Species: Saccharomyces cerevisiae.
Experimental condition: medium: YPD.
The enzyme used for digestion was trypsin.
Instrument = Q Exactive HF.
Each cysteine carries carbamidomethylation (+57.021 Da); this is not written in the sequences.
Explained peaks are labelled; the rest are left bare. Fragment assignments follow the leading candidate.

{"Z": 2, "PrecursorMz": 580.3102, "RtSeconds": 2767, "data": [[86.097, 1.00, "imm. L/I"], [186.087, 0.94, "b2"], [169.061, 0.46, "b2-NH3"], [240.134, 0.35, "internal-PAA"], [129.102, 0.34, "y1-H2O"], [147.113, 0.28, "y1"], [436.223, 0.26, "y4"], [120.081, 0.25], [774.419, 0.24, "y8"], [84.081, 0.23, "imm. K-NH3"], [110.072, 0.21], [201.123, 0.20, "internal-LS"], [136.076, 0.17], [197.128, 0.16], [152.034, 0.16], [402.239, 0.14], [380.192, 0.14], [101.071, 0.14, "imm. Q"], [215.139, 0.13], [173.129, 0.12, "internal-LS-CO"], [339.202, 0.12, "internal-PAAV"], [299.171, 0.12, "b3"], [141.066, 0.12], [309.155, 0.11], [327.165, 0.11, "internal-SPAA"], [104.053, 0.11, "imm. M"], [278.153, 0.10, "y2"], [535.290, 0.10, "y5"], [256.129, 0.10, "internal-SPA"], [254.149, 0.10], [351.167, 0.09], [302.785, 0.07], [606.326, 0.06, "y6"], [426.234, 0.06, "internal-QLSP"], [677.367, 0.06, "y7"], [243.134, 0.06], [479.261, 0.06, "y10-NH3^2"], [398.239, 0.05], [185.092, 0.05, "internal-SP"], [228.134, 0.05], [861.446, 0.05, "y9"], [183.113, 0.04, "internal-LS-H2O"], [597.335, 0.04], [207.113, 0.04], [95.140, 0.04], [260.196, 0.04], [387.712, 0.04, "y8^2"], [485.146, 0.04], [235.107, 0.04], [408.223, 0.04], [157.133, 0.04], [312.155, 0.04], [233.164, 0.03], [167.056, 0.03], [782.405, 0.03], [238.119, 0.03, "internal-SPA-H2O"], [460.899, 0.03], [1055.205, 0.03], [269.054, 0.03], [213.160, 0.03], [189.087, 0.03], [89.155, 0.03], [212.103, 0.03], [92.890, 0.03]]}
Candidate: GQLSPAAVSAMK [very strong]
Monoisotopic mass: 1158.6067 Da
Intensity explained: 68%
Bond coverage: 9 of 11
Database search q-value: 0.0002
Precursor neutral mass: 1158.606 Da
Termini: one end was not made by the enzyme